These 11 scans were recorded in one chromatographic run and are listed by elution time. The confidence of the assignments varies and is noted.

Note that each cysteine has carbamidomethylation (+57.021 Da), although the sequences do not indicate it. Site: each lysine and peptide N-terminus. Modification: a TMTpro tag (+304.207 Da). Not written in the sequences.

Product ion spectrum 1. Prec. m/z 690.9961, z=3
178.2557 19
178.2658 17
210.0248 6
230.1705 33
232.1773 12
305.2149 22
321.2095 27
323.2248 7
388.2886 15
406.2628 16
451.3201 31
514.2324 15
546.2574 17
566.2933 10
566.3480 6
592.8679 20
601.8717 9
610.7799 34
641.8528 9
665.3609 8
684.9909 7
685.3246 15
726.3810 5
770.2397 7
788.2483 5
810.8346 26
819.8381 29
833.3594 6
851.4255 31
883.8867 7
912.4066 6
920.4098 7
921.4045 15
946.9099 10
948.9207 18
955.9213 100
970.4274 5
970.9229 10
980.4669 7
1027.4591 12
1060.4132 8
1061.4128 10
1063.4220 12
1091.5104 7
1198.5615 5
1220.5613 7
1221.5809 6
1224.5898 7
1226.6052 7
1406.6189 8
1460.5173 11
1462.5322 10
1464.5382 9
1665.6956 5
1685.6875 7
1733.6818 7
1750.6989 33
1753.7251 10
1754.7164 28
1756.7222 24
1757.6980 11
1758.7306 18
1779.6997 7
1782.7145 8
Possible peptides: no confident match
Measured neutral mass: 2069.966 Da

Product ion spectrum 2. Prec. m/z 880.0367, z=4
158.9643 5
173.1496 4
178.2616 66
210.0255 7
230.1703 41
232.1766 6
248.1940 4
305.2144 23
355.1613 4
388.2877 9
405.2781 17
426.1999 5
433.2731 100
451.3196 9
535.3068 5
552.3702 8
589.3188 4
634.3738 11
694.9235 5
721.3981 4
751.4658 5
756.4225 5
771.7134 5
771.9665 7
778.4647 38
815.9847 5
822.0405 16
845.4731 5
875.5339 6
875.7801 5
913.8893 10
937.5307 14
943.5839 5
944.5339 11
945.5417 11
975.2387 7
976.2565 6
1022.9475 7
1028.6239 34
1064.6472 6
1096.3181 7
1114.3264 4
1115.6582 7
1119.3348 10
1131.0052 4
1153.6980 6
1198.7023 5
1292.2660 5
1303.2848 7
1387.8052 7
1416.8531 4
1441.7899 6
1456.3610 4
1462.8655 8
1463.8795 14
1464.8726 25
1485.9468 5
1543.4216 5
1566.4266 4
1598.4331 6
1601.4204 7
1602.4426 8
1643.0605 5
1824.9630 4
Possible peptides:
#1 QPPESLKLEAGDKKPETK as its M+1 isotope - 0.99
Mods: only the fixed ones
Monoisotopic mass: 3515.1042 Da
Measured neutral mass: 3516.118 Da (M+1 peak)
Peak labels: y(1) 451.3196 | y(2) 552.3702 | y(4) 778.4647 | y(6) 1643.0605 | y(6)++ 822.0405 | y(9)++ 943.5839 | y(11)++ 1064.6472 | y(17)+++ 1028.6239 | y(17)++++ 771.7134 | b(1) 433.2731 | b(4) 756.4225 | b(7)++ 694.9235 | b(8)++ 751.4658 | b(9)++ 815.9847 | b(12)++ 937.5307 | a(1) 405.2781 | prec-NH3++++ 875.5339 | intact tag 305.2144 | y(17)++++ M+1 771.9665 | prec-NH3++++ M+1 875.7801

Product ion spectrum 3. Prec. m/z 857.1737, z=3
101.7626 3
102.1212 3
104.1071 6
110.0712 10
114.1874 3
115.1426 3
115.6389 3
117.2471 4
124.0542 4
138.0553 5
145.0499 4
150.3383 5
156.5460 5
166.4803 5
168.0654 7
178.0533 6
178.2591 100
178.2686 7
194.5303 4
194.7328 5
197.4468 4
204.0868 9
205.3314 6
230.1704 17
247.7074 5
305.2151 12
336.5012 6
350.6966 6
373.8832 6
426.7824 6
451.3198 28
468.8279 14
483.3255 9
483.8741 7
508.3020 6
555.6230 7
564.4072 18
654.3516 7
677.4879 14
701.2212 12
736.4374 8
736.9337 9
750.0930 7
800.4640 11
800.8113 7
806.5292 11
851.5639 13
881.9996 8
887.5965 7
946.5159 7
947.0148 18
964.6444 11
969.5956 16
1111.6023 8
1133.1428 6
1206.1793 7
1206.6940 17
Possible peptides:
#1 KNIPEGSHQYELLK as its M+1 isotope - 0.99
Mods: only the fixed ones
Monoisotopic mass: 2567.4893 Da
Measured neutral mass: 2568.499 Da (M+1 peak)
Peak labels: y(1) 451.3198 | y(2) 564.4072 | y(3) 677.4879 | y(4) 806.5292 | y(5) 969.5956 | b(2) 851.5639 | b(3) 964.6444 | b(8)++ 736.4374 | b(9)++ 800.4640 | b(10)++ 881.9996 | b(11)++ 946.5159 | Imm-H 110.0712 | intact tag 305.2151 | b(8)++ M+1 736.9337 | b(11)++ M+1 947.0148

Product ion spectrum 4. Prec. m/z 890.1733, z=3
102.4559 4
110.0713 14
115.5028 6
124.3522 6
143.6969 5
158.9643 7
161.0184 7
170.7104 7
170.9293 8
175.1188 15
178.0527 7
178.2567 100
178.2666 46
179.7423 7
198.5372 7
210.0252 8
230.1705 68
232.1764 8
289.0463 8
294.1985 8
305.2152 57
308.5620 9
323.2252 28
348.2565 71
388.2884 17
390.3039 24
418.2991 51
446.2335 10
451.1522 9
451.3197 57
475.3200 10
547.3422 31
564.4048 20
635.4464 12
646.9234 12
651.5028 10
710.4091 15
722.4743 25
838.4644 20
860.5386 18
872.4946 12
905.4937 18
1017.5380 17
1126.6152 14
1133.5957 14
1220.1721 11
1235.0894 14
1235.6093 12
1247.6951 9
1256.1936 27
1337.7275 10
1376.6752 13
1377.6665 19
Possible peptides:
#1 IEYQFFEDKHSAIK as its M+1 isotope - 0.99
Mods: only the fixed ones
Monoisotopic mass: 2666.4890 Da
Measured neutral mass: 2667.498 Da (M+1 peak)
Peak labels: y(1) 451.3197 | y(2) 564.4048 | y(3) 635.4464 | y(4) 722.4743 | b(1) 418.2991 | b(2) 547.3422 | b(3) 710.4091 | b(4) 838.4644 | b(8) 1376.6752 | a(1) 390.3039 | Imm-H 110.0713 | intact tag 305.2152

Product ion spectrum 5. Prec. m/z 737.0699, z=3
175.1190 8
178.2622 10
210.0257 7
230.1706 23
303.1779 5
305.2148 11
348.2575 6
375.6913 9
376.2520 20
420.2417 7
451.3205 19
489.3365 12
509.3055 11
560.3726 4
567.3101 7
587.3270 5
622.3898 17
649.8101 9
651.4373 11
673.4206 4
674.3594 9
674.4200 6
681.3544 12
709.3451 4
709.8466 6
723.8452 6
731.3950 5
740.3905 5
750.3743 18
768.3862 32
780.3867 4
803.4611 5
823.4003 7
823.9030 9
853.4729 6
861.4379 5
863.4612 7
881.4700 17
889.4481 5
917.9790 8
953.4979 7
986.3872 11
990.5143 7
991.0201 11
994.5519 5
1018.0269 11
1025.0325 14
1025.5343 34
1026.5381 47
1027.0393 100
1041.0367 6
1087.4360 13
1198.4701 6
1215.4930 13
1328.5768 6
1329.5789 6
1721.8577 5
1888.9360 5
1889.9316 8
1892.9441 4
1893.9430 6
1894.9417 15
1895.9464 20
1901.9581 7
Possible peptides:
#1 AIANECQANFISIK + a sodium ion in place of a proton (+21.982 Da) (site open) - 0.40
Measured neutral mass: 2208.188 Da
Peak labels: y(1) 451.3205 | y(3) 651.4373 | b(1) 376.2520 | b(2) 489.3365 | b(3) 560.3726 | b(4) 674.4200 | a(1) 348.2575 | prec-NH3+++ 731.3950 | intact tag 305.2148

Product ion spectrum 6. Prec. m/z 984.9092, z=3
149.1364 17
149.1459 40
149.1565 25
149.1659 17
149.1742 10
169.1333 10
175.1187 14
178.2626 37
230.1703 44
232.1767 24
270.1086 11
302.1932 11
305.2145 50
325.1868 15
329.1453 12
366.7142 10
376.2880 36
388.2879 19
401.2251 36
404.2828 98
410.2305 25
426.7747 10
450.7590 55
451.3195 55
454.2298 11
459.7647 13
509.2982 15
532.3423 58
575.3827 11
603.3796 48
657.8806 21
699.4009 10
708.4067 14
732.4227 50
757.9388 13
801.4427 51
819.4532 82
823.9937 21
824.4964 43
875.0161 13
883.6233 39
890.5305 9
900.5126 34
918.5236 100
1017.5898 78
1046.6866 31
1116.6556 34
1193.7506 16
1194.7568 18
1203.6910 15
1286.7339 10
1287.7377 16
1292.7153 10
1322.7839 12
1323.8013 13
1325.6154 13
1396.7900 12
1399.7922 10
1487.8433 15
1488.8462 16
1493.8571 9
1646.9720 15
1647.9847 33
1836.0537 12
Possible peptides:
#1 VQAESVVVSTPVQEFYKK as its M+2 isotope - 0.95
Mods: only the fixed ones
Monoisotopic mass: 2949.6997 Da
Measured neutral mass: 2951.706 Da (M+2 peak)
Peak labels: y(1) 451.3195 | y(2) 883.6233 | y(3) 1046.6866 | y(4) 1193.7506 | y(8) 1646.9720 | y(8)++ 823.9937 | b(1) 404.2828 | b(2) 532.3423 | b(3) 603.3796 | b(4) 732.4227 | b(5) 819.4532 | b(6) 918.5236 | b(7) 1017.5898 | b(8) 1116.6556 | b(9) 1203.6910 | b(5)-H2O 801.4427 | b(6)-H2O 900.5126 | b(10)-H2O 1286.7339 | a(1) 376.2880 | a(3) 575.3827 | a(6) 890.5305 | internal PVQ 325.1868 | internal QAE 329.1453 | internal PVQE 454.2298 | intact tag 305.2145 | y(8)++ M+1 824.4964 | y(4) M+1 1194.7568 | b(10)-H2O M+1 1287.7377 | y(8) M+1 1647.9847

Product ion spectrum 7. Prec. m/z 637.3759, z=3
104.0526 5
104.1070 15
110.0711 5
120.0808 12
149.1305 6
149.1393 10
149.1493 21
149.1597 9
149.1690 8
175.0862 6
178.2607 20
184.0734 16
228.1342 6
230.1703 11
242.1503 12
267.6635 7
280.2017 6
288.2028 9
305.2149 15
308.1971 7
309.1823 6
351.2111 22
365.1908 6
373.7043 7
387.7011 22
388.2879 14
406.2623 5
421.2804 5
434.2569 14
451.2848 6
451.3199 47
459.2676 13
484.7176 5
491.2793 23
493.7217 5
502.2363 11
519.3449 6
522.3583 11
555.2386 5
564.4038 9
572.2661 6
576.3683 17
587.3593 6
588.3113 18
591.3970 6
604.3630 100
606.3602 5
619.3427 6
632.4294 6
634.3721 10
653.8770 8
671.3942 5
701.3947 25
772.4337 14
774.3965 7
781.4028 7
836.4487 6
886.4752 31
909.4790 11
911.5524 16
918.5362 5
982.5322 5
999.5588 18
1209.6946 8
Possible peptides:
#1 EGLPPILNALEVQGR - 0.99
Mods: only the fixed ones
Monoisotopic mass: 1909.0958 Da
Precursor error: +5.3 ppm
Measured neutral mass: 1909.106 Da
Specificity: one end was not made by the enzyme
Peak labels: y(4) 459.2676 | y(5) 588.3113 | y(6) 701.3947 | y(7) 772.4337 | y(8) 886.4752 | y(9) 999.5588 | y(12)++ 653.8770 | b(1) 434.2569 | b(2) 491.2793 | b(3) 604.3630 | b(6) 911.5524 | y(9)-NH3 982.5322 | a(1) 406.2623 | a(3) 576.3683 | internal LPP 308.1971 | internal LPPI 421.2804 | internal PPILNA 606.3602 | intact tag 305.2149

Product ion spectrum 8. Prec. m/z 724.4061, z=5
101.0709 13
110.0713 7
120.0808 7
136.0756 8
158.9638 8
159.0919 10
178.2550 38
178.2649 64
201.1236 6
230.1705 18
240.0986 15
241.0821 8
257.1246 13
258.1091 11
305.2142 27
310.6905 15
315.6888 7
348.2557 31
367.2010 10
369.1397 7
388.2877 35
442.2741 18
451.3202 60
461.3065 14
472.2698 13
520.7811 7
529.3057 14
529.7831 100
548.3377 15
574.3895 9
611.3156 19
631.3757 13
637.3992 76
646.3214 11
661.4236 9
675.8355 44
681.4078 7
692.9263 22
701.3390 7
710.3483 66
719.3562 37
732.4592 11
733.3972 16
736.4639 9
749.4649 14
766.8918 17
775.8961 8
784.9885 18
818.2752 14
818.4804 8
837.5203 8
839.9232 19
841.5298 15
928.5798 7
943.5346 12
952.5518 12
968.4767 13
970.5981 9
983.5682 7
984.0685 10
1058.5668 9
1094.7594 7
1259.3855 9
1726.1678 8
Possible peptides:
#1 HSFGPLDYESLQQELALKDTVWK as its M+1 isotope - 0.99
Mods: only the fixed ones
Monoisotopic mass: 3615.9759 Da
Measured neutral mass: 3616.994 Da (M+1 peak)
Peak labels: y(1) 451.3202 | y(2) 637.3992 | y(3) 736.4639 | y(4) 837.5203 | y(5) 952.5518 | y(6)++ 692.9263 | y(7)++ 749.4649 | y(8)++ 784.9885 | y(9)++ 841.5298 | b(1) 442.2741 | b(2) 529.3057 | b(4) 733.3972 | b(4)++ 367.2010 | b(6) 943.5346 | b(6)++ 472.2698 | b(7) 1058.5668 | b(7)++ 529.7831 | b(8)++ 611.3156 | b(9)++ 675.8355 | b(10)++ 719.3562 | b(11)++ 775.8961 | b(12)++ 839.9232 | b(14)++ 968.4767 | y(2)-NH3++ 310.6905 | b(7)-H2O++ 520.7811 | b(10)-H2O++ 710.3483 | b(11)-H2O++ 766.8918 | internal SL 201.1236 | internal QE-H2O 240.0986 | internal QQ 257.1246 | internal QE 258.1091 | internal KD 548.3377 | internal LKD 661.4236 | internal ALKD 732.4592 | Imm-Q 101.0709 | Imm-H 110.0713 | Imm-F 120.0808 | Imm-Y 136.0756 | Imm-W 159.0919 | intact tag 305.2142

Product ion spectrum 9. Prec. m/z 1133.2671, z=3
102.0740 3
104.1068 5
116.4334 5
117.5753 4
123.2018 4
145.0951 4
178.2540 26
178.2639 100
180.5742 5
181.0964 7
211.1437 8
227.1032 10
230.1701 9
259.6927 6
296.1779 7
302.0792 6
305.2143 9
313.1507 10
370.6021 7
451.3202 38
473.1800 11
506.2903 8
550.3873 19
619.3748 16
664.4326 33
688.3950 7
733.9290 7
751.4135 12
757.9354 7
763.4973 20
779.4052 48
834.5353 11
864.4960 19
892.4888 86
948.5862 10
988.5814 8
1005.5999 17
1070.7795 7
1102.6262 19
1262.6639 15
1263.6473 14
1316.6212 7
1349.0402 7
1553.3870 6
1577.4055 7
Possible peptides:
#1 SNLCLPICPTNPETTEFLGNAVNVK as its M+1 isotope - 0.95
Mods: only the fixed ones
Monoisotopic mass: 3395.7714 Da
Measured neutral mass: 3396.779 Da (M+1 peak)
Peak labels: y(1) 451.3202 | y(2) 550.3873 | y(3) 664.4326 | y(4) 763.4973 | y(5) 834.5353 | y(6) 948.5862 | y(7) 1005.5999 | b(2) 506.2903 | b(3) 619.3748 | b(4) 779.4052 | b(5) 892.4888 | b(7) 1102.6262 | b(8) 1262.6639 | y(7)-NH3 988.5814 | a(4) 751.4135 | a(5) 864.4960 | internal LP 211.1437 | internal PE 227.1032 | internal PTN 313.1507 | internal CPTN 473.1800 | intact tag 305.2143

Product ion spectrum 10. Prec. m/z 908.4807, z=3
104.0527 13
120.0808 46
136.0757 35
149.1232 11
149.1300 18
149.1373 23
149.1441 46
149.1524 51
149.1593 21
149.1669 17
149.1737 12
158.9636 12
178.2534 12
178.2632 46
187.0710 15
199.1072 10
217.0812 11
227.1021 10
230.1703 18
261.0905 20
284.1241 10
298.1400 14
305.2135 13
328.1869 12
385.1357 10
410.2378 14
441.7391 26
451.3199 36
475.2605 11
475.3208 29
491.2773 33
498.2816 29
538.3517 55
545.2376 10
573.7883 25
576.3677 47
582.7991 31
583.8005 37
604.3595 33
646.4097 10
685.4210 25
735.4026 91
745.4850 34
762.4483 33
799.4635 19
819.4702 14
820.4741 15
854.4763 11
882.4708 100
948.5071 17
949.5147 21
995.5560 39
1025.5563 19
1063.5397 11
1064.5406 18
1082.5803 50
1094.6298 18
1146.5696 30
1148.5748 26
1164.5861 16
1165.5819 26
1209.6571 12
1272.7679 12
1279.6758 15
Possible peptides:
#1 ADIMFLVDSSGSIGPENFSK as its M+1 isotope - 0.99
Mods: only the fixed ones
Monoisotopic mass: 2721.4181 Da
Measured neutral mass: 2722.420 Da (M+1 peak)
Peak labels: y(1) 451.3199 | y(2) 538.3517 | y(3) 685.4210 | y(4) 799.4635 | y(6) 1025.5563 | y(7) 1082.5803 | b(2) 491.2773 | b(3) 604.3595 | b(4) 735.4026 | b(5) 882.4708 | b(6) 995.5560 | b(7) 1094.6298 | b(8) 1209.6571 | y(19)-NH3++ 1165.5819 | a(3) 576.3677 | a(5) 854.4763 | internal PE-CO 199.1072 | internal PE 227.1021 | internal GPE 284.1241 | internal LVD 328.1869 | Imm-M 104.0527 | Imm-F 120.0808 | intact tag 305.2135

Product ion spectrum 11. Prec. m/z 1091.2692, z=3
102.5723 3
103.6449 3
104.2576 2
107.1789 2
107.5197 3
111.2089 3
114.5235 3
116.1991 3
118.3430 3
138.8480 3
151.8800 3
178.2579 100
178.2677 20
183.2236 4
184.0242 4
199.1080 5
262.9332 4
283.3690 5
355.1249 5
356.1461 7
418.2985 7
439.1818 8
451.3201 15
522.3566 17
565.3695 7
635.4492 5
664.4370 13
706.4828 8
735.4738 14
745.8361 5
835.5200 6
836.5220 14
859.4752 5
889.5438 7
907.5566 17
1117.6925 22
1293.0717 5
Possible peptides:
#1 LFVATAPLPEETEACLFNQEALAK as its M+1 isotope - 0.85
Mods: only the fixed ones
Monoisotopic mass: 3269.7503 Da
Measured neutral mass: 3270.786 Da (M+1 peak)
Peak labels: y(1) 451.3201 | y(2) 522.3566 | y(3) 635.4492 | y(4) 706.4828 | y(5) 835.5200 | b(1) 418.2985 | b(2) 565.3695 | b(3) 664.4370 | b(4) 735.4738 | b(5) 836.5220 | b(6) 907.5566 | b(8) 1117.6925 | b(6)-H2O 889.5438 | internal PEE 356.1461

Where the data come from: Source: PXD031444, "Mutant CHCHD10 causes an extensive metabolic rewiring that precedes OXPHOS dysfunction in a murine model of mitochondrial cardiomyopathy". Organism of origin: Mus musculus. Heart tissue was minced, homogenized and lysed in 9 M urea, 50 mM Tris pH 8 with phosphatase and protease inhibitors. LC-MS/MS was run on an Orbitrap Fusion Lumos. Recorded for this sample: material: heart. The peptides result from digestion with trypsin. The mass spectrometer used was Orbitrap Fusion Lumos, with HCD as the fragmentation method.